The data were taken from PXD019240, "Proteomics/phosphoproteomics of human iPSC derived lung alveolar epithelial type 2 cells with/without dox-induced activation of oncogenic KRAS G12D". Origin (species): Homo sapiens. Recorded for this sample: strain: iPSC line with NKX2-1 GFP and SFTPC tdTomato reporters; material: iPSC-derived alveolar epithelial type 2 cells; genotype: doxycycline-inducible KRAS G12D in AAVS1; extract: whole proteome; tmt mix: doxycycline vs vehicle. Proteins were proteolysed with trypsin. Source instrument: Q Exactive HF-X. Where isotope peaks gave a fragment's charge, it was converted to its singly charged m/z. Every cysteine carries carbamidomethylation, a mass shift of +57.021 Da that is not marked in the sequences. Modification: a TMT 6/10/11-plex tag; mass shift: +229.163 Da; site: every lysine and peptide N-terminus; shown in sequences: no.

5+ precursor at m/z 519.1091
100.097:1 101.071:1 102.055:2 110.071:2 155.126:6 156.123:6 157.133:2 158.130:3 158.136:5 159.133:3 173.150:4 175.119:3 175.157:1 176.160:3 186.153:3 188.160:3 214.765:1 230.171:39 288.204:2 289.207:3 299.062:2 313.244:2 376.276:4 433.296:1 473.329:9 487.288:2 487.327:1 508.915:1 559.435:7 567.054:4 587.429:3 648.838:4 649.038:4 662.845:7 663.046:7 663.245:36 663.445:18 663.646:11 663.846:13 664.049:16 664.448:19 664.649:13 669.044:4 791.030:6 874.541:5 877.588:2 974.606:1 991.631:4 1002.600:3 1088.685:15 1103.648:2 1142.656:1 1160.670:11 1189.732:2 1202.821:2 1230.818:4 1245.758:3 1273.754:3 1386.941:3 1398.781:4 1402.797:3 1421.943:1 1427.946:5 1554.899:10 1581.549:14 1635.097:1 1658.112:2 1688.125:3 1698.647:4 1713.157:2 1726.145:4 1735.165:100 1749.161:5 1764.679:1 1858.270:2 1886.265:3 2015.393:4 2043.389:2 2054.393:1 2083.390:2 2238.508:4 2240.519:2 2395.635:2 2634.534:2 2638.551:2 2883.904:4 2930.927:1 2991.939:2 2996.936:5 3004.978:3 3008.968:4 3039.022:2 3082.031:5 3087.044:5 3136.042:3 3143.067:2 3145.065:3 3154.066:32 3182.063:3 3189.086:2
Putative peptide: DTAKQTGIETPNKSGK
Estimated probability: 0.90
Modified residues: only the fixed ones | Calculated mass: 2590.5102 Da | Mass error: -0.4 ppm | Matched intensity: 17% | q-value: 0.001 | Protein: Nuclear pore complex protein Nup153 (NUP153, P49790) | Species: Homo sapiens | Order not shown by the fragments: D1-K4, K13-S14
Annotated peaks: {"y1 +K": 376.276, "y2 +G": 433.296, "y4 +KS": 877.588, "y5 +N": 991.631, "y6 +P": 1088.685, "y7 +T": 1189.732, "b4": 874.541, "b5 +Q": 1002.600, "b6 +T": 1103.648, "b7 +G": 1160.670, "b8 +I": 1273.754, "b9 +E": 1402.797, "y5-NH3": 974.606, "b7-H2O": 1142.656, "a8": 1245.758, "Imm-Q": 101.071, "Imm-E": 102.055, "intact tag": 230.171}